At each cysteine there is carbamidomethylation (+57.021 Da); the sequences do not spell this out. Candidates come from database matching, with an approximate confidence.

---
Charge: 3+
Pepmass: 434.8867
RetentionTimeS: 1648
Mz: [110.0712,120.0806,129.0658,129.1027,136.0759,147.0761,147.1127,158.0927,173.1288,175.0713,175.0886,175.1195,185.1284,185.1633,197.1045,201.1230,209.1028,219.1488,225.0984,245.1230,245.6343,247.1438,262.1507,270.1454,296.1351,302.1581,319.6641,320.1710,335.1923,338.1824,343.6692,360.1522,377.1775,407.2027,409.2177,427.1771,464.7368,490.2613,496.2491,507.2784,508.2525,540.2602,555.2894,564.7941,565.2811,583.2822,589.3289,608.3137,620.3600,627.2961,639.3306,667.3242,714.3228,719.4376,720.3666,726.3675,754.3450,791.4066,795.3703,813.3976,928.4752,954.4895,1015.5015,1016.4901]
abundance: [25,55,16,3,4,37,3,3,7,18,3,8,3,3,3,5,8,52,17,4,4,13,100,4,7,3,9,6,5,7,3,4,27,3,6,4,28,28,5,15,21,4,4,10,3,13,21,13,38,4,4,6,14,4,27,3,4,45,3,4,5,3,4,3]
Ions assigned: y1 +R = 175.1195, y2 +S = 262.1507, y3 +D = 377.1775, y4 +I = 490.2613, y4²⁺ = 245.6343, y5 +V = 589.3289, y6 +M = 720.3666, y7 +A = 791.4066, y8²⁺ +H = 464.7368, y9 +S = 1015.5015, y9²⁺ = 508.2525, y10²⁺ +L = 564.7941, y11²⁺ +S = 608.3137, b2 +SS = 175.0713, b6 = 583.2822, b7 +M = 714.3228, b8 +V = 813.3976, b8²⁺ = 407.2027, y1-NH3 = 158.0927, y2-NH3 = 245.1230, y3-NH3 = 360.1522, b3-H2O = 270.1454, a2 = 147.0761, a6 = 555.2894, int SL-CO = 173.1288, int SH-CO = 197.1045, int SL = 201.1230, int HA = 209.1028, int SH = 225.0984, int SHA = 296.1351, int LSH-H2O = 320.1710, int LSH = 338.1824, int LSHA = 409.2177, int SHAM = 427.1771, H immonium = 110.0712
Sequences that fit: {"SSLSHAMVIDSR": "confident, 99%"}
Calculated monoisotopic mass: 1301.6398 Da
Error: -1.2 ppm
Intensity explained: 66%
Cleavages seen: 11 of 11
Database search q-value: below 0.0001
Precursor neutral mass: 1301.638 Da
Order not fixed by the main ion series: none

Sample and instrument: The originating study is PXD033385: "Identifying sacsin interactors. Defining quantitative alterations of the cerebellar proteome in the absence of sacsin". The study covers Homo sapiens and Mus musculus. Experimental condition: strain: C57BL/6; material: cerebellum; genotype: wild type; extract: whole tissue lysate (8 M urea); method: Orbitrap Exploris 480. Proteins were digested with trypsin. Fragmentation was carried out by HCD.